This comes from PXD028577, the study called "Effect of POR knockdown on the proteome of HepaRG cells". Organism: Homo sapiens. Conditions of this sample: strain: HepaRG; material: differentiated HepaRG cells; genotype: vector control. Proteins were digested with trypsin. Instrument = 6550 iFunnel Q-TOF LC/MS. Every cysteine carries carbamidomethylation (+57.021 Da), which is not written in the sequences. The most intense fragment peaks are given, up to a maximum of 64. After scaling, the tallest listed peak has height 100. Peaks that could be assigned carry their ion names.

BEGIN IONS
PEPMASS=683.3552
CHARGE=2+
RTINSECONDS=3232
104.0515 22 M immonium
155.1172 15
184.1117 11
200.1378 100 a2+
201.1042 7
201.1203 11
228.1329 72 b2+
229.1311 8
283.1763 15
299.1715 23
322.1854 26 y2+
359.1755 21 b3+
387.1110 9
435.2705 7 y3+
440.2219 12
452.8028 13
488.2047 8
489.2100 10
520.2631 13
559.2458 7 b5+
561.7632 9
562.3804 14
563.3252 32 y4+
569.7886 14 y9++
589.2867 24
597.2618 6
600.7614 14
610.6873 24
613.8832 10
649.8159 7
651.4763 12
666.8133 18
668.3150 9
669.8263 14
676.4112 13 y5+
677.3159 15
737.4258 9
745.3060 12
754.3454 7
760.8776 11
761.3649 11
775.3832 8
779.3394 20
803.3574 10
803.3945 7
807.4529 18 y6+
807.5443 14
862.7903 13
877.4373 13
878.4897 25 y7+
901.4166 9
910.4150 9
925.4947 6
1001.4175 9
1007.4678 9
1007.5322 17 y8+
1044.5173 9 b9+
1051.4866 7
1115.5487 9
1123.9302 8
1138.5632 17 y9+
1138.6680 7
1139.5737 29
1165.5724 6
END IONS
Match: NIMEAMLQLFR
Assignment confidence: 0.99
Alternatives: none in contention
PTMs: none; Theoretical neutral mass: 1364.6945 Da; Matched intensity: 41%; Cleavages seen: 8 of 10; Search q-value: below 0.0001; Source protein: Golgi-specific brefeldin A-resistance guanine nucleotide exchange factor 1 (GBF1, Q92538); Residues: 1030-1040; Organism: Homo sapiens; Residues whose order the peaks leave open: N1-I2, F10-R11